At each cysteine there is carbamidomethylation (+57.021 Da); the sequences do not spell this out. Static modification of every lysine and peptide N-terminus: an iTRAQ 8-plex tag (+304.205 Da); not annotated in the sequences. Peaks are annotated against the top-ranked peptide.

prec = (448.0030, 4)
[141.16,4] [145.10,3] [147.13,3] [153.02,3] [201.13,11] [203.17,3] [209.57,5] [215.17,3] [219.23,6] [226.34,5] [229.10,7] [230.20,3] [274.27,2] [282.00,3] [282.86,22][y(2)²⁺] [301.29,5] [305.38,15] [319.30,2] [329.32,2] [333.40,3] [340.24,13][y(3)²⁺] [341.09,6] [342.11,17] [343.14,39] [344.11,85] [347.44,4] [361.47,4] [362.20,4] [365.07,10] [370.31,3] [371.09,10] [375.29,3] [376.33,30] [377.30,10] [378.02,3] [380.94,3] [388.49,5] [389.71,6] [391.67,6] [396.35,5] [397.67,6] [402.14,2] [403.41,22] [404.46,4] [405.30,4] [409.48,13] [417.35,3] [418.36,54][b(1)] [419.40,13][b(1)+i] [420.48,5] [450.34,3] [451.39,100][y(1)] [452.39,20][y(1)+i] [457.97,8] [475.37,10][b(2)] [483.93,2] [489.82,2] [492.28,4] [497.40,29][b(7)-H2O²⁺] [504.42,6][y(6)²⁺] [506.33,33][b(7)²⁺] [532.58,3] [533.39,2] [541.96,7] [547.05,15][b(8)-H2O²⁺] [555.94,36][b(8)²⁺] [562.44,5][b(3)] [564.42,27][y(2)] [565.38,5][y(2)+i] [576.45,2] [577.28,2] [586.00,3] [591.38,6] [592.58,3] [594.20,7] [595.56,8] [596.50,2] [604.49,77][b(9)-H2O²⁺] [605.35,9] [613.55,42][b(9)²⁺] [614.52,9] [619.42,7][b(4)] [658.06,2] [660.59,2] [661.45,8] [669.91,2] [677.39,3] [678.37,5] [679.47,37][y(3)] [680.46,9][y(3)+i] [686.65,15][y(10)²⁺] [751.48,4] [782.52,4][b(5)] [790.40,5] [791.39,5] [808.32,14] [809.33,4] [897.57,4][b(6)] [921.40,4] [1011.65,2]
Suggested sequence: IGSGYDNVDIK
Confidence: near certain
Next best: none
PTMs: only the fixed ones | Calculated mass: 1787.9879 Da | Precursor mass error: -2.8 ppm | Share of listed intensity explained: 52% | Backbone bonds with an ion: 10 of 10 | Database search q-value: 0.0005 | Source protein: C-terminal-binding protein 2 (Ctbp2, Q9EQH5) | Protein positions: 104-114

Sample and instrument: The sample was prepared from Rattus rattus. Sample details: material: INS-1E insulinoma cells; strain: INS-1E. Enzyme used for proteolysis: trypsin. These are CID spectra acquired on LTQ Orbitrap Velos. Fragments were measured at unit resolution, so match them within 0.5 m/z.